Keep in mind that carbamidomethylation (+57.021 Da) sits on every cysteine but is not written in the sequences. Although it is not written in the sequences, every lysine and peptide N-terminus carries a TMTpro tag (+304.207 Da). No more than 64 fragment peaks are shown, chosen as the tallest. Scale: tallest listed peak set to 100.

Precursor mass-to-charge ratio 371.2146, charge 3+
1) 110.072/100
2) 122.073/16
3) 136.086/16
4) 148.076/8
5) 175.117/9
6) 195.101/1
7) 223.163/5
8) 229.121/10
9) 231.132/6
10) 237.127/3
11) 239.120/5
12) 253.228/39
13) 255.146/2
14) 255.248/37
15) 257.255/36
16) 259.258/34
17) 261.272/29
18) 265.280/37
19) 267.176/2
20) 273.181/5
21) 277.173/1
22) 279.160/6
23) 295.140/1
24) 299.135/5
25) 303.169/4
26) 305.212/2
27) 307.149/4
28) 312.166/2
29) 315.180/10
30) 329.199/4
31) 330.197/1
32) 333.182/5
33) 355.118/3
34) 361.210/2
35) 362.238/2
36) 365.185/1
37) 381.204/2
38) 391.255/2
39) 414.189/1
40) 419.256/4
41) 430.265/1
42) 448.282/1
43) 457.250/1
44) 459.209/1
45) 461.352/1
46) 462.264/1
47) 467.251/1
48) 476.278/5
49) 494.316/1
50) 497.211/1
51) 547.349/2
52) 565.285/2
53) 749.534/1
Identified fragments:
ion	m/z
y1	175.117
y3	329.199
b1	362.238
b2	419.256
b3	476.278
y2-NH3	255.146
y3-NH3	312.166
a2	391.255
a3	448.282
immonium H	110.072
cleaved tag	305.212
Peptide: GGGVAHGPR
ID confidence: 85%
PTMs: only the fixed ones | Elemental formula: C41[13C]7H79N15[15N]2O13 | Monoisotopic mass: 1110.6219 Da | Error: +0.1 ppm | Share of listed intensity explained: 28% | Bonds covered: 5 of 8 | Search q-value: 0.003 | Observed mass: 1110.622 Da

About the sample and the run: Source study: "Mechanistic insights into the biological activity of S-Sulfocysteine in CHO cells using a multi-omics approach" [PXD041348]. Species sampled: Cricetulus griseus. The study examines how S-sulfocysteine, a cysteine derivative used in feeds, is taken up and metabolized by antibody-producing CHO-K1 GS cells during a fed-batch process. Cells fed cysteine or S-sulfocysteine were sampled over culture days for metabolomics and TMT-based proteomics. These runs are high-pH fractions of one TMT-multiplexed day-10 proteome sample. Sample details: run type: fraction series; strain: CHO-K1 GS; material: cells; extract: tryptic peptides, high pH reversed-phase fraction; fraction: fraction 2. Digested with trypsin. Spectra from timsTOF Pro.